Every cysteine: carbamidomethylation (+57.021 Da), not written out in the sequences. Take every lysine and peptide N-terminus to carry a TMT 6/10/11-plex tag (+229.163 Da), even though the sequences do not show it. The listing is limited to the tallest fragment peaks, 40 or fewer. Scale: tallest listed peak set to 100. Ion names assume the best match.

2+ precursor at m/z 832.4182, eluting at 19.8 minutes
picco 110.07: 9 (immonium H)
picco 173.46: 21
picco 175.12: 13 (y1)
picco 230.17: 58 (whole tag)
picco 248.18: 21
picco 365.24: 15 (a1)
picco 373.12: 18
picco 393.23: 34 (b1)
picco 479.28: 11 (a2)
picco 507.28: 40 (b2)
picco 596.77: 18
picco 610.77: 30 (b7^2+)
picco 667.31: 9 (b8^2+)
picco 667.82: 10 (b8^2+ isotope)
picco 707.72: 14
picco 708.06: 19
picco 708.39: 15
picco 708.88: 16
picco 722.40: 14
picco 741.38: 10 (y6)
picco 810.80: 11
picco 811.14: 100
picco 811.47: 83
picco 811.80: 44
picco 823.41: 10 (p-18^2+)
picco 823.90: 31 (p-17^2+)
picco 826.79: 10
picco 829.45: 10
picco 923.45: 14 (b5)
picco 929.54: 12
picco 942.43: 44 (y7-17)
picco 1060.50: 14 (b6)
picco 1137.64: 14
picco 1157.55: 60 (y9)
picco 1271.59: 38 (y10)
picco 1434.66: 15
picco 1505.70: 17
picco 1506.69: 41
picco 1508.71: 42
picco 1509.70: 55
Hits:
- YNPTW(diox)HCIVGR - 0.85
Modifications: dioxidation on W5
Explained intensity: 42%
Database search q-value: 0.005
Measured neutral mass: 1662.822 Da

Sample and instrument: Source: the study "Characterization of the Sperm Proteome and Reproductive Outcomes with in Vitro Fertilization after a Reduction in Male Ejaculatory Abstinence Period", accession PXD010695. Sample origin: Homo sapiens. Conditions of this sample: material: sperm from semen; clinical group: normal. Cleavage enzyme: trypsin. Measured on Orbitrap Fusion (HCD).